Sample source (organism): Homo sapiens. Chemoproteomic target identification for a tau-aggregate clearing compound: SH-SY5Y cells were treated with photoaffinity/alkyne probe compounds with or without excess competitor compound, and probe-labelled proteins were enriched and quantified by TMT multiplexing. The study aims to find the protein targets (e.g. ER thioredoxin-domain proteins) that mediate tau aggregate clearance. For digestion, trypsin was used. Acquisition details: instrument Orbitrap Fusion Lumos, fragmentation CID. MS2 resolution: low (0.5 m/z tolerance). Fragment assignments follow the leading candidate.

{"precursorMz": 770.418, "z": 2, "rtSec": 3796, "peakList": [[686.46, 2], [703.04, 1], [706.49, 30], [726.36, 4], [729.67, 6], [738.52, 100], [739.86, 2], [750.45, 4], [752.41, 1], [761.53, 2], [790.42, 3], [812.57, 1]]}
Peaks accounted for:
mz,ion
750.45,y4
790.42,b5
First choice: [TMT6plex]-M[Oxidation]NALDLNM[Oxidation]K[TMT6plex] [0.60]; another sequence or form [0.40]